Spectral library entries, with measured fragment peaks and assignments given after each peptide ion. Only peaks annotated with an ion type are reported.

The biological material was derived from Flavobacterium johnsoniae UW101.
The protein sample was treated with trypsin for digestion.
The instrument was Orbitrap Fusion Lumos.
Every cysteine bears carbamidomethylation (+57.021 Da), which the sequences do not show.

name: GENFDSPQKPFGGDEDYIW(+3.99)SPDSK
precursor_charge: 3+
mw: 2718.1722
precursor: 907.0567
peak_list:
  157.096: 7  # internal SP-CO
  159.075: 25  # a2
  185.091: 9  # internal SP
  187.070: 41  # b2
  198.122: 7  # internal PQ-CO
  213.085: 12  # internal PD
  216.133: 11  # y2-H2O
  226.117: 63  # internal PQ
  234.122: 27  # internal NF-CO
  234.143: 56  # y2
  262.117: 14  # internal NF
  278.112: 8  # internal W(+3.99)S
  282.107: 8  # internal DSP-H2O
  283.102: 9  # b3-H2O
  300.117: 20  # internal DSP
  301.113: 23  # b3
  349.170: 16  # y3
  354.211: 39  # internal PQK
  377.143: 13  # internal NFD
  428.212: 12  # y4-H2O
  441.243: 6  # internal SPQK
  446.222: 100  # y4
  474.196: 14  # internal PFGGD
  515.243: 12  # y5-H2O
  533.253: 67  # y5
  603.239: 9  # internal PFGGDE
  706.301: 24  # y6-NH3
  723.326: 33  # y6
  836.409: 23  # y7
  999.474: 16  # y8
  1114.498: 10  # y9
  1225.540: 8  # y10-H2O
  1472.609: 8  # y13
  1716.723: 17  # y15
P(correct): 90%

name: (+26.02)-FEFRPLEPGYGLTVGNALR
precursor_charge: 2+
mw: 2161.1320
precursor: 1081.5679
peak_list:
  175.118: 30  # y1
  183.149: 7  # internal PL-CO
  211.143: 6  # internal PL
  227.102: 6  # internal EP
  271.175: 5  # y2-NH3
  275.138: 29  # a2
  303.133: 39  # b2
  304.177: 7  # internal FR
  340.185: 11  # internal PLE
  450.200: 6  # b3
  578.305: 10  # a4
  589.279: 15  # b4-NH3
  606.301: 30  # b4
  660.317: 7  # b11^2
  900.522: 7  # y9
  917.481: 12  # a7
  930.504: 47  # y17^2
  931.006: 62  # y17^2 isotope
  945.477: 44  # b7
  995.026: 10  # y18^2
  1025.499: 6  # b8-NH3
  1073.054: 10  # p-NH3^2
  1099.550: 7  # b9
  1120.598: 6  # y11
  1200.637: 11  # y12-NH3
  1217.655: 100  # y12
  1319.630: 12  # b11
  1346.702: 6  # y13
  1347.706: 7  # y13 isotope
  1556.830: 68  # y15
P(correct): 90%

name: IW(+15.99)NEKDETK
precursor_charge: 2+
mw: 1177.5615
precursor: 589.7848
peak_list:
  129.101: 33  # y1-H2O
  130.085: 12  # y1-NH3
  147.112: 23  # y1
  248.159: 28  # y2
  288.170: 25  # a2
  316.164: 38  # b2
  492.227: 17  # y4
  524.240: 22  # y8-H2O^2
  533.243: 63  # y8^2
  620.320: 14  # y5
  731.353: 9  # y6-H2O
  749.362: 23  # y6
  846.383: 21  # y7-NH3
  863.406: 100  # y7
  931.408: 13  # b7
  1065.480: 24  # y8
P(correct): 90%

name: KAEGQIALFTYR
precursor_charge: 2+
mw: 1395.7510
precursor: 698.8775
peak_list:
  136.075: 8  # imm Y
  158.091: 9  # y1-NH3
  173.091: 18  # internal AE-CO
  175.118: 48  # y1
  182.128: 9  # b2-H2O
  183.112: 13  # b2-NH3
  200.138: 15  # b2
  201.086: 12  # internal AE
  297.118: 8  # internal EGQ-H2O
  299.169: 10  # internal GQI
  311.170: 19  # b3-H2O
  315.129: 11  # internal EGQ
  321.155: 10  # y2-NH3
  329.180: 15  # b3
  338.181: 9  # y2
  386.165: 9  # internal AEGQ
  422.202: 8  # y3-NH3
  439.228: 15  # y3
  497.233: 12  # b5-NH3
  514.258: 11  # b5
  586.296: 26  # y4
  690.362: 11  # p-NH3^2
  770.416: 81  # y6
  883.499: 59  # y7
  1011.558: 28  # y8
  1068.575: 86  # y9
  1197.619: 89  # y10
  1268.656: 100  # y11
P(correct): 99%